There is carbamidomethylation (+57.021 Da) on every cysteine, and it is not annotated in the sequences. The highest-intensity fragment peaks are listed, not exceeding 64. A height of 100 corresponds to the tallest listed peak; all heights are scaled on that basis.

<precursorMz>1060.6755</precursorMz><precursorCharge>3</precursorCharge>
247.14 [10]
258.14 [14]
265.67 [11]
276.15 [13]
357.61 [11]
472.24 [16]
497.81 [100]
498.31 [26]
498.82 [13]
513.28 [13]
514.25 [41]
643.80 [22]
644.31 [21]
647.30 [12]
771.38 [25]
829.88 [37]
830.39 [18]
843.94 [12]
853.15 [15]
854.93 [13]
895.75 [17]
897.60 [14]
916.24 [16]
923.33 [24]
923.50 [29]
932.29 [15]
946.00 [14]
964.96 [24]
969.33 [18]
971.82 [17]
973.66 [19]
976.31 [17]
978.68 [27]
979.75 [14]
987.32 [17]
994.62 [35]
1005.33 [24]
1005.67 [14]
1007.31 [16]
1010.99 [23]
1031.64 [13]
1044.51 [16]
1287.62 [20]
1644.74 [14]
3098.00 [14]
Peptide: no confident match
Observed mass: 3179.005 Da

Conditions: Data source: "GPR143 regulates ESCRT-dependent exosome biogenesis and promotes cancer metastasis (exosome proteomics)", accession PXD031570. The specimen is from Homo sapiens. Instrument: Q Exactive. Fragments were measured at unit resolution, so match them within 0.5 m/z.